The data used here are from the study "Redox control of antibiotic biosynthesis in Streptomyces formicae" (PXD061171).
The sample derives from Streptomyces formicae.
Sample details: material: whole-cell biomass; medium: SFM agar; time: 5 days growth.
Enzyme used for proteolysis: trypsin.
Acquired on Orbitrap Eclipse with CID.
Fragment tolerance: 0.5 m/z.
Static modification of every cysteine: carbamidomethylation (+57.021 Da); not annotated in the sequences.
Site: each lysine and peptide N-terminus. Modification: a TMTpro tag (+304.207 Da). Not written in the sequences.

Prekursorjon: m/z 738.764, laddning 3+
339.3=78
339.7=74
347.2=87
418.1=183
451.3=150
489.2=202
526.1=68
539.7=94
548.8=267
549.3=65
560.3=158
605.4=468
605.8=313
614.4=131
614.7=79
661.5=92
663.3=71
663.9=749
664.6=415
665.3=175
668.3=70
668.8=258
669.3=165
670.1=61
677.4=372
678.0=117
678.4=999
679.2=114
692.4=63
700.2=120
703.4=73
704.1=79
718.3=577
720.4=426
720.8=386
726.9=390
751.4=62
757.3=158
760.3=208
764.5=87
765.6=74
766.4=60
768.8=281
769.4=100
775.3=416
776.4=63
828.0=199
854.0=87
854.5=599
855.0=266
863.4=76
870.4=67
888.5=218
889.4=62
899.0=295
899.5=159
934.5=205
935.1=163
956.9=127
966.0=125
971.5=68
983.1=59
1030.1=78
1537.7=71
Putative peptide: LVPAVAGTTLVIGGTAAADGR
Confidence: high, 99%
Mods: only the fixed ones | Formula: C91[13C]7H169N25[15N]2O30 | Calculated mass: 2213.2704 Da | Bonds covered: 8 of 20 | Protein match: Carbon monoxide oxidation accessory protein CoxG (KY5_4251, A0A291QC30) | Location: 94-114 | Protein's organism: Streptomyces formicae | Order taken from the database: L1-P3, A4-V11, G14-T15, D19-R21
Peaks accounted for:
b11^2: 663.9
b16-H2O^2: 854.5
y8: 718.3
b10-H2O^2: 605.4
b12^2: 720.4
y9: 775.3
y20^2 or b17^2: 899.0
y10: 888.5
b18^2: 934.5
y5: 489.2
b15^2: 828.0
y4: 418.1
y9-H2O: 757.3
y6: 560.3
b3: 614.4
y8-H2O: 700.2
y3: 347.2
b16^2: 863.4
y10-H2O: 870.4
y9 M+1: 776.4
y10 M+1: 889.4
b19-H2O^2: 983.1